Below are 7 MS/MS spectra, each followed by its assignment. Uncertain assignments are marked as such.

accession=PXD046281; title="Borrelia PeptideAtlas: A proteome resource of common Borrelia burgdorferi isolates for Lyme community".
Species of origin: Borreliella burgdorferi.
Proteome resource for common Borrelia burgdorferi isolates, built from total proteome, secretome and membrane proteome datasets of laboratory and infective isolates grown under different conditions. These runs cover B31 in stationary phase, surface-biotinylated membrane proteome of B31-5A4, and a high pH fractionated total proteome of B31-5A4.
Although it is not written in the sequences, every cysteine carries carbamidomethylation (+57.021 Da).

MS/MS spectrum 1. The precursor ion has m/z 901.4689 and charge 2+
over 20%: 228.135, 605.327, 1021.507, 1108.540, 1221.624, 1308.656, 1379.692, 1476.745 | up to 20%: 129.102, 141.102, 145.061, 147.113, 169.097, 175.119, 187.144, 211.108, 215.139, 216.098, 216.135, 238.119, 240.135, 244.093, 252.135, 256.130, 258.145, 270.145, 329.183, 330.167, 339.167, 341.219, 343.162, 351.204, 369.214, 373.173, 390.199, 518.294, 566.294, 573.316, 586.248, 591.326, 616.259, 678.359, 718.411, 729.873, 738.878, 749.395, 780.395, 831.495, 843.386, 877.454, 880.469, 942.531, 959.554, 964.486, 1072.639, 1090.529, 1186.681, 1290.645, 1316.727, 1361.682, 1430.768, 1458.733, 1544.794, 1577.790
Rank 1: (ac)-TLDN(deam)ENIQLISKNEK
Conf.: 65%
Alternatives: (ac)-TLDNENIQLISKNEK via the M+1 peak (prob. 20%)
Deamidation and a 13C precursor both add about 1 Da.
Identified fragments (first sequence): 605.327 [y5], 718.411 [y6], 959.554 [y8], 831.495 [y7], 390.199 [y3], 942.531 [y8-NH3], 1186.681 [y10], 129.102 [y1-H2O], 1072.639 [y9], 518.294 [y4], 258.145 [y2-H2O], 147.113 [y1], 373.173 [y3-NH3]

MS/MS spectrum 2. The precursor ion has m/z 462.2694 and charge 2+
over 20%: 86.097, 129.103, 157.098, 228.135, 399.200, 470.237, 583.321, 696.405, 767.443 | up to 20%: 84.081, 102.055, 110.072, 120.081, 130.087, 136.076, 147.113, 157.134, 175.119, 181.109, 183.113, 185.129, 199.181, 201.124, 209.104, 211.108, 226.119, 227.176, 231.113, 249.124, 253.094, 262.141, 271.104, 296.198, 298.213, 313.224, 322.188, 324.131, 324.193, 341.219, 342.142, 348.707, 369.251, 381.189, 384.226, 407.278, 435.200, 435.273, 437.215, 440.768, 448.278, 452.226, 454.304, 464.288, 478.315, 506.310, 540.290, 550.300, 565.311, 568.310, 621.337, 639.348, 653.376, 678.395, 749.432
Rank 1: (ac)-IALIAHDK via the M+1 peak
Conf.: 90%
Elemental formula: C42H71N11O12
Calculated monoisotopic mass: 921.5284 Da
Identified fragments: 129.103 [y1-H2O], 767.443 [y7], 86.097 [immonium L/I], 583.321 [y5], 470.237 [y4], 696.405 [y6], 399.200 [y3], 185.129 [int(AL)], 157.134 [int(AL-CO)], 262.141 [y2], 253.094 [int(HD)], 110.072 [immonium H], 324.131 [int(AHD)], 209.104 [int(AH)], 84.081 [immonium K-NH3], 298.213 [int(ALI)], 437.215 [int(IAHD)], 322.188 [int(IAH)], 147.113 [y1], 348.707 [y6²⁺], 199.181 [int(LI-CO)], 381.189 [y3-H2O], 130.087 [y1-NH3], 435.273 [int(LIAH)], 384.226 [y7²⁺], 749.432 [y7-H2O], 565.311 [y5-H2O], 452.226 [y4-H2O], 678.395 [y6-H2O], 227.176 [int(LI)], 181.109 [int(AH-CO)], 369.251 [int(ALIA)]

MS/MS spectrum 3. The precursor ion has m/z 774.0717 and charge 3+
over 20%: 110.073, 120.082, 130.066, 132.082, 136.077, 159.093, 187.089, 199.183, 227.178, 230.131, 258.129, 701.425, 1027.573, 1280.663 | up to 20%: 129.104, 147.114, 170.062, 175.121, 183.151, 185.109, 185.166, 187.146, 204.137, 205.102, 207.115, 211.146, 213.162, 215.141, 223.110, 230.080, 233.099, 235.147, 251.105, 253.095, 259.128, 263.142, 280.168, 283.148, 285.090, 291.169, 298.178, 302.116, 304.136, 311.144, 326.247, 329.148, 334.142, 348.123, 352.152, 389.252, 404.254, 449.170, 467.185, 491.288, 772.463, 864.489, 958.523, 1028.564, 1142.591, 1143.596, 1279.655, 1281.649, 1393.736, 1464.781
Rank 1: LIVYFYDNVYAGEAPISISGK via the M+1 peak
Conf.: 45%
Alternatives: LIVYFYDN(deam)VYAGEAPISISGK (prob. 45%)
Deamidation and a 13C precursor both add about 1 Da.
Identified fragments (first sequence): 136.077 [immonium Y], 227.178 [b2], 199.183 [a2], 701.425 [y7], 120.082 [immonium F], 291.169 [y3], 129.104 [y1-H2O], 491.288 [y5], 298.178 [int(PIS)], 280.168 [int(PIS-H2O)], 326.247 [b3], 958.523 [y10], 204.137 [y2], 147.114 [y1], 772.463 [y8], 404.254 [y4], 329.148 [int(DNV)]

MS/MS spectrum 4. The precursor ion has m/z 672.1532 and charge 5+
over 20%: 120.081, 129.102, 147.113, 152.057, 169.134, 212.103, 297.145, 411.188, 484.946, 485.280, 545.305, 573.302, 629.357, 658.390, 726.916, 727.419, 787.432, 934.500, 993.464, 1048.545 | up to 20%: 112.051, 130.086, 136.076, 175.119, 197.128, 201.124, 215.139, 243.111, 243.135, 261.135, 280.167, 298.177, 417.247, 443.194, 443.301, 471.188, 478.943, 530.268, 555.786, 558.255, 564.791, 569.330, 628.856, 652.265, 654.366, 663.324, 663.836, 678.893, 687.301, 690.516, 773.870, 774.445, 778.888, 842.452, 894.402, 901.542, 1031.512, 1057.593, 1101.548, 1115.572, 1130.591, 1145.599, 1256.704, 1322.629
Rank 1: unidentified

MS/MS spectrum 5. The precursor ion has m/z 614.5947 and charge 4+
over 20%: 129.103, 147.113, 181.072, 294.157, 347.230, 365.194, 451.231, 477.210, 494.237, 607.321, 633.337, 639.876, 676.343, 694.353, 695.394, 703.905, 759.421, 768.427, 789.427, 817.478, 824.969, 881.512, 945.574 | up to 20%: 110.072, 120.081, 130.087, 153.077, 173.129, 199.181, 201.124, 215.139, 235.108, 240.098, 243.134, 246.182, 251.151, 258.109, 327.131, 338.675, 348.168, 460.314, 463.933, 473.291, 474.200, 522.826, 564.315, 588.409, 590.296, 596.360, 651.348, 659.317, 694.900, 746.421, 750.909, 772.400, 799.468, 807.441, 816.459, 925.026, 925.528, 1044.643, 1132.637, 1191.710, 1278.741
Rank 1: (ac)-HLAEISLLEQSFVKNDKITVK via the M+1 peak
Conf.: 99%
Elemental formula: C111H184N28O34
Calculated monoisotopic mass: 2453.3530 Da
Identified fragments: 768.427 [y13²⁺], 824.969 [y14²⁺], 945.574 [y8], 129.103 [y1-H2O], 759.421 [y13-H2O²⁺], 639.876 [y11²⁺], 817.478 [y7], 347.230 [y3], 703.905 [y12²⁺], 147.113 [y1], 695.394 [y12-NH3²⁺], 881.512 [y15²⁺], 1044.643 [y9], 925.528 [y16²⁺+i], 1278.741 [y11], 173.129 [int(IS-CO)], 120.081 [immonium F], 799.468 [y7-H2O], 215.139 [int(IT)], 246.182 [y2], 925.026 [y16²⁺], 243.134 [int(EI)], 588.409 [y5], 694.900 [y12-H2O²⁺], 201.124 [int(IS)], 1191.710 [y10], 130.087 [y1-NH3], 110.072 [immonium H], 240.098 [int(EQ-H2O)], 460.314 [y4], 596.360 [y10²⁺], 816.459 [y14-NH3²⁺], 258.109 [int(EQ)], 235.108 [int(SF)], 473.291 [y8²⁺], 522.826 [y9²⁺]

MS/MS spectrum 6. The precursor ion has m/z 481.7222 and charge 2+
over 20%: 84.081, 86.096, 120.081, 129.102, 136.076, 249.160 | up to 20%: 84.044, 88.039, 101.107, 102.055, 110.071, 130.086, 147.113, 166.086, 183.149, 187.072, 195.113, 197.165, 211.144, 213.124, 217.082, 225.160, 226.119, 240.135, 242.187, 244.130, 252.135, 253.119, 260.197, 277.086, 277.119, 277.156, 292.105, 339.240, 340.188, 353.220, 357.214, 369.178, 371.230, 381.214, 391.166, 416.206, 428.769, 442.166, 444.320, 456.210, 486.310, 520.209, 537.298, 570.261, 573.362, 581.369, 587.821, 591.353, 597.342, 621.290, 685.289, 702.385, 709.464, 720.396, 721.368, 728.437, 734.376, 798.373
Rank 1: YIDKM(ox)EF via the M+1 peak
Conf.: 99%
Elemental formula: C44H64N8O14S
Calculated monoisotopic mass: 960.4263 Da
Identified fragments: 136.076 [immonium Y], 84.081 [immonium K-NH3], 86.096 [immonium L/I], 249.160 [a2], 120.081 [immonium F], 685.289 [y5], 621.290 [y5-CH4SO], 166.086 [y1], 442.166 [y3], 520.209 [int(DKM(ox)E)], 798.373 [y6], 101.107 [immonium K], 570.261 [y4], 734.376 [y6-CH4SO], 88.039 [immonium D], 391.166 [int(DKM(ox))], 84.044 [immonium E-H2O], 277.119 [y2-H2O], 277.156 [b2], 102.055 [immonium E], 357.214 [int(IDK)]

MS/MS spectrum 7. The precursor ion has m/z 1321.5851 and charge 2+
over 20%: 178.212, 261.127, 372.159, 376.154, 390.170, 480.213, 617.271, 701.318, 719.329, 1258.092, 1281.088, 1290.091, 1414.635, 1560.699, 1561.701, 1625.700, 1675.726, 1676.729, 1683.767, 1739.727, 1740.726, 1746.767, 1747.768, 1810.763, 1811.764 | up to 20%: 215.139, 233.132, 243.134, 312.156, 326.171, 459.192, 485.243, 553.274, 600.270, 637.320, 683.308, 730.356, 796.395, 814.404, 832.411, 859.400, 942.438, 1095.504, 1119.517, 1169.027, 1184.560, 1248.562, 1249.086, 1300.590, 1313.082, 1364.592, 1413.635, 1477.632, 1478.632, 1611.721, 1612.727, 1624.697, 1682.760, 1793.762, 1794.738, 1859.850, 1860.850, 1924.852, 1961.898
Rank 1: EIM(ox)LDTLADFNDELM(ox)ELHM(ox)EGK
Conf.: 99%
Elemental formula: C111H176N26O42S3
Calculated monoisotopic mass: 2641.1598 Da
Identified fragments: 372.159 [b3-H2O], 390.170 [b3], 1676.729 [y14-CH4SO+i], 701.318 [b6-H2O], 617.271 [y5], 1561.701 [y13-CH4SO+i], 1746.767 [y15-CH4SO], 719.329 [b6], 1625.700 [y13+i], 376.154 [int(M(ox)LD)], 1560.699 [y13-CH4SO], 1675.726 [y14-CH4SO], 480.213 [y4], 1414.635 [y12-CH4SO+i], 1810.763 [y15], 1739.727 [y14], 814.404 [b7-H2O], 553.274 [y5-CH4SO], 1860.850 [y16-CH4SO+i], 1478.632 [y12+i], 730.356 [y6], 1413.635 [y12-CH4SO], 1477.632 [y12], 1961.898 [b17-CH4SO], 1624.697 [y13], 1313.082 [p-NH3²⁺], 859.400 [y7], 942.438 [y8-CH4SO], 600.270 [b5-H2O], 485.243 [b4-H2O], 832.411 [b7], 243.134 [b2], 1119.517 [y9], 215.139 [a2], 1184.560 [y10-CH4SO], 1859.850 [y16-CH4SO], 326.171 [b3-CH4SO], 1248.562 [y10]